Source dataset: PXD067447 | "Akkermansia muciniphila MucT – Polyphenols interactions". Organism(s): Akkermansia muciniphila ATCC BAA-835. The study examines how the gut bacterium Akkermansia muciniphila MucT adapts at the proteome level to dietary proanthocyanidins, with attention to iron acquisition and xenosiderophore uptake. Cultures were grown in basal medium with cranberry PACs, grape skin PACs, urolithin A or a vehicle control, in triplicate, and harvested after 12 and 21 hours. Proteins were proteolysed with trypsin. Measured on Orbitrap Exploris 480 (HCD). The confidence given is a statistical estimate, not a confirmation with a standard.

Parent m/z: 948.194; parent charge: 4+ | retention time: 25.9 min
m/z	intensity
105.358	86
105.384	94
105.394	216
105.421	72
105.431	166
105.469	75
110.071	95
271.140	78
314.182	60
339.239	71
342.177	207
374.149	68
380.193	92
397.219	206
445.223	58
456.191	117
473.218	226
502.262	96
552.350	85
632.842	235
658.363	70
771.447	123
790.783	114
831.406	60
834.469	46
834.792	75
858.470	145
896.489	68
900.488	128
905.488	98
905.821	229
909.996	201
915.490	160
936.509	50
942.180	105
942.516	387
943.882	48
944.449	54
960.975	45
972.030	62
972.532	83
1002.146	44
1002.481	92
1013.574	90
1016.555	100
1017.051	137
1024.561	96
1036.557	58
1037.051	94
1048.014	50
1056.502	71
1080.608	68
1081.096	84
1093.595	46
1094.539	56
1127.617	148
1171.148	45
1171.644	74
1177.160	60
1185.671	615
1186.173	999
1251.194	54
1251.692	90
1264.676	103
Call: MNTYIYGPKDDPYHSSPHWRDPYPADQAAQIR - tentative
Neutral mass: 3788.747 Da
Matched peaks:
  110.071 imm H
  831.406 y21^3
  960.975 y16^2
  1002.146 y26^3
  1002.481 y26^3+i
  1048.014 y18^2
  1056.502 y27^3
Likely also present: VGNAMPLKNVPLGTSVHNIEIRPGSGGK (3+, m/z 948.19): b3 271.140, b4 342.177, b5 473.218, y6 502.262, y7 658.363, y8 771.447, y9 900.488, y10 1013.574, b10 1024.561, y11 1127.617, y12 1264.676